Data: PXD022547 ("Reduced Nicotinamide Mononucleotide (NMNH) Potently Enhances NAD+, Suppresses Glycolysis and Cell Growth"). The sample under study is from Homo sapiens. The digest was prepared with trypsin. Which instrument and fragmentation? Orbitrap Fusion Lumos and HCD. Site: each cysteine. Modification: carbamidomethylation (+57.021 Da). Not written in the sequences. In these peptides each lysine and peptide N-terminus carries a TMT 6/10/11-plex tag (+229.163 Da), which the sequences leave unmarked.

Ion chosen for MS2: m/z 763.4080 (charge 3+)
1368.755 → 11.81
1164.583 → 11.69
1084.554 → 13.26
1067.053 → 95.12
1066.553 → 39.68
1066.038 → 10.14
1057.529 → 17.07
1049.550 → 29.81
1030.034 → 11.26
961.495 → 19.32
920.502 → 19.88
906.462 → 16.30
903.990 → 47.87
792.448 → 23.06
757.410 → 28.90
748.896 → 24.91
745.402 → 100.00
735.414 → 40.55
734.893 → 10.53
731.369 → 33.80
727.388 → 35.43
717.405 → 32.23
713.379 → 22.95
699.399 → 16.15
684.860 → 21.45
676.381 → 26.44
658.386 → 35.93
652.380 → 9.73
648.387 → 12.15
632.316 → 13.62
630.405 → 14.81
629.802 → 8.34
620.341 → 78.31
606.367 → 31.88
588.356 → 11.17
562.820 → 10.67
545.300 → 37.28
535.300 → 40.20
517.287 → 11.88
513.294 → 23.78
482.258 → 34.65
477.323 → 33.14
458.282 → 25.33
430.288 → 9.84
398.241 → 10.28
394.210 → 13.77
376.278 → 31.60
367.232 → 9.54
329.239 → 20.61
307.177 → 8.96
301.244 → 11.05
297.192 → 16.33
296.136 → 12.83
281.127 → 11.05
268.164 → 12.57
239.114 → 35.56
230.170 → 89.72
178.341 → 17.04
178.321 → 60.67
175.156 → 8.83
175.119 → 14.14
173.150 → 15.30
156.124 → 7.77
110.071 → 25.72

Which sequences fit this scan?
HDGKEVDEGAWETK (prob. 0.99)

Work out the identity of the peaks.
- 110.07: H immonium
- 230.17: tag ion
- 367.23: b1
- 376.28: y1
- 477.32: y2
- 482.26: b2
- 513.29: b5^2
- 562.82: b6^2
- 588.36: y3-H2O
- 606.37: y3
- 620.34: b7^2
- 632.32: y9^2
- 684.86: b8^2
- 713.38: b9^2
- 748.90: b10^2
- 757.41: parent-H2O^3
- 792.45: y4
- 903.99: y12^2
- 906.46: b12^2
- 920.50: y6
- 961.50: y13^2
- 1049.55: y7
- 1164.58: y8

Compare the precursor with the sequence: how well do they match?
Theory gives m/z 763.4090; the error is then -1.4 ppm.

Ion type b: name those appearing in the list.
b1, b2, b5, b6, b7, b8, b9, b10 and b12.